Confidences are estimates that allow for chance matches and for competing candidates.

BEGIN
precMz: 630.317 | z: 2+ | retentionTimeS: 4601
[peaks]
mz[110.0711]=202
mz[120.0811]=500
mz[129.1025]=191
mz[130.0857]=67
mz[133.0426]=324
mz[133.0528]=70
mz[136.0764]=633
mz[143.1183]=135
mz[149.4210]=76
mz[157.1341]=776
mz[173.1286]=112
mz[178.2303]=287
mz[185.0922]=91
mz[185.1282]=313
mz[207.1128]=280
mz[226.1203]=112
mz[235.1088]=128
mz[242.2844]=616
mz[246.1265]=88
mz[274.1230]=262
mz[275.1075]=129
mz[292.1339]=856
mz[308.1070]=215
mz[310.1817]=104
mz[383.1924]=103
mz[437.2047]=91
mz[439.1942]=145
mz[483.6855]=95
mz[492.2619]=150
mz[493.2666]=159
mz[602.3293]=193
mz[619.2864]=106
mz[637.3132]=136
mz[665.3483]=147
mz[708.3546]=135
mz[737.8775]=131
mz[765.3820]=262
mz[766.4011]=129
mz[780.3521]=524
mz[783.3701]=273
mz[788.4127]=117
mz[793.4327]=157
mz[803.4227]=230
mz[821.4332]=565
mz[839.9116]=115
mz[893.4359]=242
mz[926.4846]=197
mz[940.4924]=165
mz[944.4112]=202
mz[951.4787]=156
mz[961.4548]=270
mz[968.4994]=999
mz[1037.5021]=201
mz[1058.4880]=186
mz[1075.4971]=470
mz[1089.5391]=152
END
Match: AINGQHSLFC(+57.02)L
Estimated probability: 99%
Modifications: carbamidomethylation on C10 | Elemental formula: C55H86N16O16S | Calculated mass: 1258.6128 Da | Protein match: Inter-alpha-trypsin inhibitor heavy chain H4 (ITIH4, Q3T052) | Location: 406-416 | Species: Bos taurus | Observed mass: 1258.619 Da | Termini: one end was not made by the enzyme | Residues the ladder does not order: A1-I2, G4-S7, C10-L11
Ions assigned:
* 110.0711 = imm(H)
* 120.0811 = imm(F)
* 133.0426 = imm(C(cam))
* 157.1341 = a2
* 185.1282 = b2
* 274.1230 = y2-H2O
* 292.1339 = y2
* 308.1070 = FC(+57.02) internal
* 439.1942 = y3
* 708.3546 = b7
* 793.4327 = a8
* 803.4227 = b8-H2O
* 821.4332 = b8
* 944.4112 = y8-NH3
* 951.4787 = b9-NH3
* 961.4548 = y8
* 968.4994 = b9
* 1058.4880 = y9-NH3
* 1075.4971 = y9

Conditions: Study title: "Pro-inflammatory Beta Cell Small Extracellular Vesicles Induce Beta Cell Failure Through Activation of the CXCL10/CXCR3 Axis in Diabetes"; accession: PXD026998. The sample is from Mus musculus. Digestion was done with trypsin. Fragmentation by HCD; spectra measured on Orbitrap Fusion Lumos.